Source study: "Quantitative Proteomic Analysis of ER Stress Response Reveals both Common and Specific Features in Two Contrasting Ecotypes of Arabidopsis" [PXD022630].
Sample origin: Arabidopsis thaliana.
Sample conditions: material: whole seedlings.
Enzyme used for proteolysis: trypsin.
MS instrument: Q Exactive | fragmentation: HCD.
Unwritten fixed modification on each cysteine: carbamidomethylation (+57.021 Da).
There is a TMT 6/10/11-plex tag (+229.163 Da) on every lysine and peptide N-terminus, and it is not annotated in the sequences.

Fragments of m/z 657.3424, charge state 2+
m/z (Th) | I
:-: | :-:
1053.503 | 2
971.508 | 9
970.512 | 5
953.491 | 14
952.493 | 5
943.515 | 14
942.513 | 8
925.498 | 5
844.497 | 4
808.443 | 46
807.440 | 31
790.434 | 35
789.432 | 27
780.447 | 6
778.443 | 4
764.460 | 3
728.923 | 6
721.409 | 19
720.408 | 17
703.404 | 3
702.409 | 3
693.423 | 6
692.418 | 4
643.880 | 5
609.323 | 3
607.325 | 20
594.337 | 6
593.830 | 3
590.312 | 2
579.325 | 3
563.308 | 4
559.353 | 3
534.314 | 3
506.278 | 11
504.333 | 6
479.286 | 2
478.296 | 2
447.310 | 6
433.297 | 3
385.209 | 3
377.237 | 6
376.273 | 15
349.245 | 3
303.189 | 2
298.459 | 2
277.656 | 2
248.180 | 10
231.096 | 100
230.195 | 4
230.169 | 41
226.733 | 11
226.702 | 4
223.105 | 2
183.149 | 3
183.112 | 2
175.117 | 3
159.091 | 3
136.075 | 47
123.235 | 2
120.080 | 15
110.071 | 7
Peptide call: FETLSYLPD
Chance of being right: 0.99
Modifications: only the fixed ones
Formula: C59[13C]4H93N10[15N]O19
Backbone bonds with an ion: 6 of 8
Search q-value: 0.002
Measured neutral mass: 1312.670 Da
Peptide ends: one end was not made by the enzyme
Order not fixed by the main ion series: Y6-L7, P8-D9
Peak labels:
y2: 231.096
b1: 377.237
b2: 506.278
b3: 607.325
b4: 720.408
b5: 807.440
b5-H2O: 789.432
b6-H2O: 952.493
a1: 349.245
a3: 579.325
a4: 692.418
imm(F): 120.080
imm(Y): 136.075
intact tag: 230.169